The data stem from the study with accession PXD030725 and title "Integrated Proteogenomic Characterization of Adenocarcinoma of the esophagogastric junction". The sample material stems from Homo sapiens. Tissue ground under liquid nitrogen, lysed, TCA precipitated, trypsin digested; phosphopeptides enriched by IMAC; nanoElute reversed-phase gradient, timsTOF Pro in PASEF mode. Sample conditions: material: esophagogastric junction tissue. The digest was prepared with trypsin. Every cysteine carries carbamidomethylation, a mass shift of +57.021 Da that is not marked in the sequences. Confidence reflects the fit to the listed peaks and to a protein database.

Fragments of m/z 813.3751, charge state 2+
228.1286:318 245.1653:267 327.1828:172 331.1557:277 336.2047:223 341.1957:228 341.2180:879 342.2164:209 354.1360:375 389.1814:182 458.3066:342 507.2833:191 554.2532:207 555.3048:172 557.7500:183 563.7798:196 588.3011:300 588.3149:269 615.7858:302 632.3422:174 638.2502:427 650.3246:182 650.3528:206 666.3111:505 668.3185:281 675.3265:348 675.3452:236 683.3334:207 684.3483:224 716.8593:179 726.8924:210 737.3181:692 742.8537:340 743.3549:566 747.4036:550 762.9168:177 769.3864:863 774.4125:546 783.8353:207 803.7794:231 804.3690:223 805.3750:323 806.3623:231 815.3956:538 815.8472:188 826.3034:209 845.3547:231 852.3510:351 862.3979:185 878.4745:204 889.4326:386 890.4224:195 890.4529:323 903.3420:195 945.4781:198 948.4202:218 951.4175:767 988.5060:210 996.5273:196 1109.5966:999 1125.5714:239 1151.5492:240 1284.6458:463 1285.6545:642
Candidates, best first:
  [+26.0157]-DSSGQHVDVSPTSQR [0.55]
Neutral mass: 1624.736 Da
Fragment ions:
y5 588.3149
y6 +S 675.3452
y7 +V 774.4125
y8 +D 889.4326
y9 +V 988.5060
y10 +H 1125.5714
y14 2+ 742.8537
b6 638.2502
b7 +V 737.3181
b8 +D 852.3510
b9 +V 951.4175
precursor-H2O 2+ 804.3690
y14 2+ M+1 743.3549